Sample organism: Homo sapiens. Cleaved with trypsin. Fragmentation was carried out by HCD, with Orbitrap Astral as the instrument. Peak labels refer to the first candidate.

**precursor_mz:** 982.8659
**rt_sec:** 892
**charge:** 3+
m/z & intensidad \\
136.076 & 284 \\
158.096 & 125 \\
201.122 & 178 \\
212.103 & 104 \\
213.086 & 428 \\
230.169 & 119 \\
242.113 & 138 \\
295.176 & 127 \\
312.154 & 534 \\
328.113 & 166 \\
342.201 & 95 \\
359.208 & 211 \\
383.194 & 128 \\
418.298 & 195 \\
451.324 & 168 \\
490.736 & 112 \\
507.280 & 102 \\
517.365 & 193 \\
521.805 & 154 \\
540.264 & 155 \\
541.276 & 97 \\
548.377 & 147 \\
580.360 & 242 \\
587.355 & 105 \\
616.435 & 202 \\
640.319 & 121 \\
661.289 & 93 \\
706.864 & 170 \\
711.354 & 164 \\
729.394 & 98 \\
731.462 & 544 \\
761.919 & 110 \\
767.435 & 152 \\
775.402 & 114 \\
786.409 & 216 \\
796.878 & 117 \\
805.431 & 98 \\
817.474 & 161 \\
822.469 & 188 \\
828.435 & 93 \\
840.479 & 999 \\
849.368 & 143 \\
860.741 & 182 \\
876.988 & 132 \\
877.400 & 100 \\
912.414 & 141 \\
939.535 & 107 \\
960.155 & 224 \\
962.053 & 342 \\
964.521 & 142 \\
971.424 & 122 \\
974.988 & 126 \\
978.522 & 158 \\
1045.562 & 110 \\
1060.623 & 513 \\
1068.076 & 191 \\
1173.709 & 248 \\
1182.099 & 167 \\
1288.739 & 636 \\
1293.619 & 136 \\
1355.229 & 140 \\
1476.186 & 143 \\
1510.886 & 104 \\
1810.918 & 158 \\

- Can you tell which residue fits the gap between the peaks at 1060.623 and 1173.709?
  Taking the difference yields 113.086, in agreement with leucine or isoleucine (L/I), residue mass 113.084.

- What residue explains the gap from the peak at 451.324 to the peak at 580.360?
  That is a gap of 129.036, so it matches glutamate (E) (residue mass 129.043).

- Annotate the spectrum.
  y1 +K(tmtpro) at 451.32 | y2 +E at 580.36 | y4 +PY at 840.48 | y5 +V at 939.54 | b1 +(tmtpro)-L at 418.30 | b2 +V at 517.37 | b3 +V at 616.44 | b4 +D at 731.46 | b7 +LTD at 1060.62 | b8 +I at 1173.71 | b9 +D at 1288.74 | y4-H2O at 822.47 | int PDV at 312.15 | int DPD at 328.11 | int PDVA at 383.19 | Y immonium at 136.08

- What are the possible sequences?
  (tmtpro)-LVVDLTDIDPDVAYSSVPYEK(tmtpro)
Estimated probability: 99%
Could also be: none in contention